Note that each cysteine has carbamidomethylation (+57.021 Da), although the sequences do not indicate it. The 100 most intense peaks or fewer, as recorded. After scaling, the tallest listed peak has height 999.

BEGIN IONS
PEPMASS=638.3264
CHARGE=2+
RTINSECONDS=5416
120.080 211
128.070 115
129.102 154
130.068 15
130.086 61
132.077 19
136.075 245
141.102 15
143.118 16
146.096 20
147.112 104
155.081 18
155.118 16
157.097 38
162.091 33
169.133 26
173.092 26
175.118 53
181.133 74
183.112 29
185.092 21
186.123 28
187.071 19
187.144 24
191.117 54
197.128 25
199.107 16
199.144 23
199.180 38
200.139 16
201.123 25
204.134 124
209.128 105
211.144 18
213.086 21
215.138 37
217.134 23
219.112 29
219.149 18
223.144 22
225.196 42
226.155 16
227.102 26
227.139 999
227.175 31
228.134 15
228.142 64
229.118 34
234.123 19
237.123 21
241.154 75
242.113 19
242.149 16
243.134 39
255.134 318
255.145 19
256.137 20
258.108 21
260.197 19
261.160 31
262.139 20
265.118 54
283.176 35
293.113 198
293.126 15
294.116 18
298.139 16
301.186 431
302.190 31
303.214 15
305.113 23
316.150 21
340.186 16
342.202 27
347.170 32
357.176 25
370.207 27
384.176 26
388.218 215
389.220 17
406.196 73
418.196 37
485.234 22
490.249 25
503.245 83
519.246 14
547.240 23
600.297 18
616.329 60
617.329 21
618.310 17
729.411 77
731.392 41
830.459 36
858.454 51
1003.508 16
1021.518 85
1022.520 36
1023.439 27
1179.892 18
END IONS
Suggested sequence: (+26)-EVYELLDSPGK
Estimated confidence: 85%
Other possibilities: something else - 15%
Precursor error: -0.9 ppm
Matched intensity: 72%
Backbone bonds with an ion: 9 of 10
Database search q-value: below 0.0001
Organism: Homo sapiens
Order not shown by the fragments: E1-V2
Peak annotations: 128.07 (a1); 129.10 (y1-18); 130.09 (y1-17); 136.08 (imm. Y); 147.11 (y1); 155.08 (PG internal); 157.10 (SP-28 internal); 185.09 (SP internal); 186.12 (y2-18); 199.18 (LL-28 internal); 201.12 (LD-28 internal); 204.13 (y2); 215.14 (EL-28 internal); 227.14 (a2); 227.18 (LL internal); 228.14 (a2 M+1); 229.12 (LD internal); 237.12 (b2-18); 242.11 (SPG internal); 243.13 (EL internal); 255.13 (b2); 256.14 (b2 M+1); 265.12 (YE-28 internal); 283.18 (y3-18); 293.11 (YE internal); 294.12 (YE internal M+1); 298.14 (LDS-18 internal); 301.19 (y3); 302.19 (y3 M+1); 316.15 (LDS internal); 342.20 (LLD internal); 370.21 (y4-18); 388.22 (y4); 389.22 (y4 M+1); 406.20 (YEL internal); 418.20 (b3); 485.23 (y5-18); 503.25 (y5); 519.25 (a4); 547.24 (b4); 616.33 (y6); 617.33 (y6 M+1); 729.41 (y7); 858.45 (y8); 1003.51 (y9-18); 1021.52 (y9); 1022.52 (y9 M+1)

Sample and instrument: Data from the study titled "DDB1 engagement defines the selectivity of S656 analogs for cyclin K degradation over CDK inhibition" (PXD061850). Sample species: Homo sapiens. Conditions of this sample: strain: OCI-AML5; material: cells. The digest was prepared with trypsin. Instrument: Q Exactive HF, HCD.